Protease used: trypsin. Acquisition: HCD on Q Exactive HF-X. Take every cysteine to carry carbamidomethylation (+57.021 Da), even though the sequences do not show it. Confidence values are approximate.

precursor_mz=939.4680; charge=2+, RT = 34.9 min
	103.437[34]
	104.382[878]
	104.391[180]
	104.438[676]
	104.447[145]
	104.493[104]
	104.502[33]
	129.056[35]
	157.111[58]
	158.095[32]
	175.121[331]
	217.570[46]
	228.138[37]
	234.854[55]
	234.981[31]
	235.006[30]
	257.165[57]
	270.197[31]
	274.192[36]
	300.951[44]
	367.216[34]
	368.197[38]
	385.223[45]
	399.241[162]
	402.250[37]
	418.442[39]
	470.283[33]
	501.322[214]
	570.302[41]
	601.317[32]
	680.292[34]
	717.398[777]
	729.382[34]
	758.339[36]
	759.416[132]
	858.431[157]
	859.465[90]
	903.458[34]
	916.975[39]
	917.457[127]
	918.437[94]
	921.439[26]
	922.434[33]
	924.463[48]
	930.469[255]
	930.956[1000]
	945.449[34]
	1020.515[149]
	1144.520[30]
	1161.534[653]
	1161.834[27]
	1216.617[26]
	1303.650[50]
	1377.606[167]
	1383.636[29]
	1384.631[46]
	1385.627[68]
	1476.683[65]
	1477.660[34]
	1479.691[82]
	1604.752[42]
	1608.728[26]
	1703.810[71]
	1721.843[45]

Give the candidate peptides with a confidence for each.
RLEAMQESTDSEVQVR
How sure: confident
Close rivals: none found

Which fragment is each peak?
ion	m/z
y1-H2O+	157.11
y1-NH3+	158.10
y1+	175.12
internal-VQ	228.14
y2-NH3+	257.17
b2+	270.20
y2+	274.19
y3-NH3+	385.22
b3+	399.24
y3+	402.25
b4+	470.28
y4+	501.32
b5+	601.32
y6+	717.40
b6+	729.38
b7+	858.43
a8+	917.46
prec-H2O++	930.47
prec-NH3++	930.96
b8+	945.45
y9+	1020.52
b10-NH3+	1144.52
b10+	1161.53
b12+	1377.61
b13+	1476.68
y13+	1479.69
b14+	1604.75
y14+	1608.73
b15+	1703.81
y15+	1721.84

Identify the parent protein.
DUF1797 domain-containing protein (CKN69_07990, A0A2R7ZZF7, Carnobacterium divergens), residues 12 to 27.

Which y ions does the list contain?
y1, y2, y3, y4, y6, y9, y13, y14 and y15.